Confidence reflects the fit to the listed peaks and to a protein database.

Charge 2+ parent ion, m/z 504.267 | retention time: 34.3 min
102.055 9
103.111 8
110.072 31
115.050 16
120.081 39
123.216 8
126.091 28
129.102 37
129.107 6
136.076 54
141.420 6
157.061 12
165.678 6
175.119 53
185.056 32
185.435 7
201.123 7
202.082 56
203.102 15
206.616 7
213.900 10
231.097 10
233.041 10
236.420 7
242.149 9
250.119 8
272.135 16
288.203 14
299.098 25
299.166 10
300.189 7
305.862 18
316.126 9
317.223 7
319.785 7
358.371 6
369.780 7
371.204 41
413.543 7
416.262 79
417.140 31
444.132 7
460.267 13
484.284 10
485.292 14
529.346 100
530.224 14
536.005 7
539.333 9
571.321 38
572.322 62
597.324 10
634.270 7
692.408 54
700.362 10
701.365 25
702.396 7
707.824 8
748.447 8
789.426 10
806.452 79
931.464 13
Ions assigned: immonium Y (136.076), y1 (175.119), b2-NH3 (185.056), b2 (202.082), internal LQ (242.149), y2 (288.203), b3-NH3 (299.098), b3 (316.126), y3 (416.262), y4 (529.346), y5 (692.408), y6-NH3 (789.426), y6 (806.452)
Best candidate: SNNYLQIR
Probability correct: 0.99
Chemical formula: C43H70N14O14
Explained intensity: 45%
From protein: Neural cell adhesion molecule 1 (NCAM1, P13591)

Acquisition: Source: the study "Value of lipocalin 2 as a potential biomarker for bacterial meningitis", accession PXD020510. Source organism: Homo sapiens. Sample details: material: cerebrospinal fluid. The sample was digested using trypsin. Instrument of acquisition: Q Exactive HF.